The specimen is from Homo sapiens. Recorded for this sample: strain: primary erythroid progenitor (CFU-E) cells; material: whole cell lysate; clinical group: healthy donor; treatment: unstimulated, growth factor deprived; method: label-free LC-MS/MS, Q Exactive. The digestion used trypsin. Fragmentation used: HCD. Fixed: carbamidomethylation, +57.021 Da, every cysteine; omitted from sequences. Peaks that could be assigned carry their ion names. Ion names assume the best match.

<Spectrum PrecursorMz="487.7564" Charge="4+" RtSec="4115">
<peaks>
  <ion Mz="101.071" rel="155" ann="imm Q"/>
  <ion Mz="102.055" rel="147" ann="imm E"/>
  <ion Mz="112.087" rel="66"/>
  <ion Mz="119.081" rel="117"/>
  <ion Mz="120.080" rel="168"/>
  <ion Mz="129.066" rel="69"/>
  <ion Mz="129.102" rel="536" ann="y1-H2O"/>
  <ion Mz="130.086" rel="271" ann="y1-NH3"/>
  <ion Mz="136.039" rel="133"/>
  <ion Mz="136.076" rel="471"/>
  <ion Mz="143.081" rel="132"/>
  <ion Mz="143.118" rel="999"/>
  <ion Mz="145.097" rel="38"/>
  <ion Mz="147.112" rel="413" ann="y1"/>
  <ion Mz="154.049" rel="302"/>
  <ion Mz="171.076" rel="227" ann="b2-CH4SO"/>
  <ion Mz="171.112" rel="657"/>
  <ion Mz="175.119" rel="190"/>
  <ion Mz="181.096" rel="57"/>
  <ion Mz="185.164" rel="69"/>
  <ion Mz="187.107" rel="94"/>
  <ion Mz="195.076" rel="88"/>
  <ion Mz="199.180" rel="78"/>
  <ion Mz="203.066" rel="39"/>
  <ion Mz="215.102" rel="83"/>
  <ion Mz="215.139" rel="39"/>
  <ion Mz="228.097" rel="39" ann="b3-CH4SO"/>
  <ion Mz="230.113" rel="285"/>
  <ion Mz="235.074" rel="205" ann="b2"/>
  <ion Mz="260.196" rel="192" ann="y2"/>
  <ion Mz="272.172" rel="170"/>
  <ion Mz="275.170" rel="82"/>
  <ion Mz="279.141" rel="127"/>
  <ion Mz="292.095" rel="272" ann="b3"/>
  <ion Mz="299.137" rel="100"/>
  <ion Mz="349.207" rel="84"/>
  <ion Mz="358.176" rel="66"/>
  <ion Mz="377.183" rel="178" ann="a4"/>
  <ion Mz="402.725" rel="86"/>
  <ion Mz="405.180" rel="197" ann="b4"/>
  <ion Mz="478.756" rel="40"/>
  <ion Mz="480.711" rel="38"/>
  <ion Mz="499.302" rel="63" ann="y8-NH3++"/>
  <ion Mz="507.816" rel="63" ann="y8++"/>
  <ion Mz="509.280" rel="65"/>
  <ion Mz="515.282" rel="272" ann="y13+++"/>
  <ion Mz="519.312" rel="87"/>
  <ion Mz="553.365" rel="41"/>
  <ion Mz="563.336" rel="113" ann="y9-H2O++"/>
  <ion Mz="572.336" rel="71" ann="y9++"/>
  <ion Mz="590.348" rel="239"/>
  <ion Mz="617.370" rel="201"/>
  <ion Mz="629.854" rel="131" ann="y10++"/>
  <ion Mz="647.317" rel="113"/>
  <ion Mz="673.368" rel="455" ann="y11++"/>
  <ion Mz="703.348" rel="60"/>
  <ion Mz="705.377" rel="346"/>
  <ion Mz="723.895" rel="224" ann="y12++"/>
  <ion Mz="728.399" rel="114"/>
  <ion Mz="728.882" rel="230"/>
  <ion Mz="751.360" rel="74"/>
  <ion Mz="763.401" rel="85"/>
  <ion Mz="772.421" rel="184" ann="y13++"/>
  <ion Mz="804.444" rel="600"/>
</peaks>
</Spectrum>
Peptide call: SM[Oxidation]GLPTSDEQKKQEILK, probability 99%
Bond coverage: 10 of 16 | Protein match: Nuclear migration protein nudC (NUDC, Q9Y266) | Protein's organism: Homo sapiens | Precursor neutral mass: 1946.996 Da